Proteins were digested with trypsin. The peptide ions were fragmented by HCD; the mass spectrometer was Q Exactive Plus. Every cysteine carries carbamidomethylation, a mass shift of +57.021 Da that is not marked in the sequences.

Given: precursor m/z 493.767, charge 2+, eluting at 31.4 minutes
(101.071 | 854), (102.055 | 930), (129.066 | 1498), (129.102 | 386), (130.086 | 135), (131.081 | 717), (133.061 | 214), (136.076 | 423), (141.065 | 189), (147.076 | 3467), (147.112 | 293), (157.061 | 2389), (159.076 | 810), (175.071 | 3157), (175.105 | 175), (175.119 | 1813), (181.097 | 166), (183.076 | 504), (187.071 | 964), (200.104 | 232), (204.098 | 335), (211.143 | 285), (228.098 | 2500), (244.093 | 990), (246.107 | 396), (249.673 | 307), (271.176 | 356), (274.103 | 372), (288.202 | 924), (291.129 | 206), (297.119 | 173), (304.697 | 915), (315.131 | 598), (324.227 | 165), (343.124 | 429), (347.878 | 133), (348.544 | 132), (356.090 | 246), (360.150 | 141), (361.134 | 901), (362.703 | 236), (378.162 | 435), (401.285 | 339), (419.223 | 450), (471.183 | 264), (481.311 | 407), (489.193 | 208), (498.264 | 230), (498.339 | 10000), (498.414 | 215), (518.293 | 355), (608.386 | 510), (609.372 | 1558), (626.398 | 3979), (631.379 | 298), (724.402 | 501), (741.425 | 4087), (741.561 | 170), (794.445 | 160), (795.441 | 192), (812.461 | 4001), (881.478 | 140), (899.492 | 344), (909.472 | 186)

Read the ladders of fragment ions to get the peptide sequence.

The precursor appears at m/z 493.767 with charge 2+; its neutral mass is 985.519 Da.

y ions read from the C-terminal end; the starting point is water plus a proton (19.018):
y1 175.119: +156.101 = R
y2 288.202: +113.083 = L/I
y3 401.285: +113.083 = L/I
y4 498.339: +97.054 = P
y5 626.398: +128.059 = Q
y6 741.425: +115.027 = D
y7 812.461: +71.036 = A
y8 899.492: +87.031 = S
Spacing between the final y ion and MH+: 87.03 = S

Stepping through the b ions from the N-terminus, beginning from a proton (1.007):
b2 175.071: +174.064 = a gap consistent with S + S
b3 246.107: +71.036 = A
b4 361.134: +115.027 = D
b5 489.193: +128.059 = Q

The match is the peptide SSADQPILR. Its calculated mass is 985.519 Da. Caveat: nothing in these steps tells L from I.

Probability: 99%
Annotated peaks:
175.119 y1 +R
288.202 y2 +L
401.285 y3 +I
498.339 y4 +P
249.673 y4++
626.398 y5 +Q
741.425 y6 +D
812.461 y7 +A
899.492 y8 +S
175.071 b2 +SS
246.107 b3 +A
361.134 b4 +D
489.193 b5 +Q
271.176 y2-NH3
481.311 y4-NH3
609.372 y5-NH3
724.402 y6-NH3
362.703 y6-NH3++
794.445 y7-H2O
795.441 y7-NH3
881.478 y8-H2O
157.061 b2-H2O
228.098 b3-H2O
343.124 b4-H2O
471.183 b5-H2O
147.076 a2
131.081 int. SA-CO
141.065 int. SA-H2O
159.076 int. SA
187.071 int. AD
211.143 int. PI
244.093 int. DQ
274.103 int. SAD
315.131 int. ADQ
324.227 int. PIL
101.071 Q immonium